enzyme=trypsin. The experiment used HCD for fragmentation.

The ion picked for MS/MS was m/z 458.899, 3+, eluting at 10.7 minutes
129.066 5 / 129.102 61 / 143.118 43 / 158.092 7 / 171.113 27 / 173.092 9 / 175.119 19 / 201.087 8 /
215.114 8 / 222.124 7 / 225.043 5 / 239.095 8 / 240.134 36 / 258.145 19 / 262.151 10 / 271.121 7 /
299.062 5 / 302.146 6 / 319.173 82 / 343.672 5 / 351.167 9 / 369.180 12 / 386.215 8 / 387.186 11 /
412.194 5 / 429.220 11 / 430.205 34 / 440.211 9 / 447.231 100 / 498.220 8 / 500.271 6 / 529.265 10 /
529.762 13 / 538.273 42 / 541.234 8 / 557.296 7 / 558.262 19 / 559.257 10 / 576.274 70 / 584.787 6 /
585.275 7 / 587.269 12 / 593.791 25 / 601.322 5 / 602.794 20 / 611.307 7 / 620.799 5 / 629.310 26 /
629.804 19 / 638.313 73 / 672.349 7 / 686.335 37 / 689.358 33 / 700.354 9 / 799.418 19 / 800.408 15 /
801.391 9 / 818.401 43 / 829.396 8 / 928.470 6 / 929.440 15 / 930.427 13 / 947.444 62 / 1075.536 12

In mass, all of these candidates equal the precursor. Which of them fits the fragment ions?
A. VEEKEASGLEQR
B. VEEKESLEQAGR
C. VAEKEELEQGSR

VAEKEELEQGSR (C).

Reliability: secure
Peak assignments: 175.119 = y1 +R; 262.151 = y2 +S; 319.173 = y3 +G; 447.231 = y4 +Q; 576.274 = y5 +E; 689.358 = y6 +L; 818.401 = y7 +E; 947.444 = y8 +E; 1075.536 = y9 +K; 538.273 = y9^2; 602.794 = y10^2 +E; 638.313 = y11^2 +A; 171.113 = b2 +VA; 557.296 = b5 +EKE; 686.335 = b6 +E; 343.672 = b6^2; 799.418 = b7 +L; 928.470 = b8 +E; 158.092 = y1-17; 302.146 = y3-17; 429.220 = y4-18; 430.205 = y4-17; 215.114 = y4-18^2; 558.262 = y5-18; 929.440 = y8-18; 529.265 = y9-18^2; 529.762 = y9-17^2; 593.791 = y10-18^2; 629.310 = y11-18^2; 629.804 = y11-17^2; 143.118 = a2; 173.092 = int. AE-28; 201.087 = int. AE; 240.134 = int. EK-18; 258.145 = int. EK; 369.180 = int. EKE-18; 387.186 = int. EKE; 500.271 = int. KEEL